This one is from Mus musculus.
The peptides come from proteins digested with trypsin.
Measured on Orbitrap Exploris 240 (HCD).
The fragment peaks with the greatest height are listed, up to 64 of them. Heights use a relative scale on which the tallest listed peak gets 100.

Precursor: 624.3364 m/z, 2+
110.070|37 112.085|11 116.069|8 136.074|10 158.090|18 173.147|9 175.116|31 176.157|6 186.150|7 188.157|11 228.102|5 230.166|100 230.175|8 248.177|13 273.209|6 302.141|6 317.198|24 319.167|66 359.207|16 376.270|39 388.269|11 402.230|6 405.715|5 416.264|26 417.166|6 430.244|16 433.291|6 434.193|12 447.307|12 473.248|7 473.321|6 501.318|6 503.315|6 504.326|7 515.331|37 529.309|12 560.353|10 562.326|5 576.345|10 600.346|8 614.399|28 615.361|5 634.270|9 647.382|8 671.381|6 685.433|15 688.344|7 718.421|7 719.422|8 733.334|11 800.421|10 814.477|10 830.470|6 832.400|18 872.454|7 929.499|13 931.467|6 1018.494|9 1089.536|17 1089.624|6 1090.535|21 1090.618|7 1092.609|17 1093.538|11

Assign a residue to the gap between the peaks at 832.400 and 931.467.
The spacing of 99.067 matches valine (V), whose residue mass is 99.068.

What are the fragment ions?
y1 +R 175.116, y3 +GS 319.167, y4 +D 434.193, y6 +AE 634.270, y7 +V 733.334, y8 +V 832.400, y9 +V 931.467, b1 +[TMT6plex]-S 317.198, b2 +V 416.264, b3 +V 515.331, b4 +V 614.399, b5 +A 685.433, b6 +E 814.477, b7 +D 929.499, y1-NH3 158.090, y3-NH3 302.141, y4-NH3 417.166, a2 388.269, imm R-NH3 112.085, cleaved tag 230.166

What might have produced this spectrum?
[TMT6plex]-SVVVAEDGSR
ID confidence: 99%

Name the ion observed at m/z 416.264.
The ion b2 accounts for m/z 416.264: the first 2 residues (SV), charge 1+.

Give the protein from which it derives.
Gamma-aminobutyric acid receptor subunit alpha-1 (Gabra1, P62812), residues 204 to 213 (not unique: other genes encoding it, 1).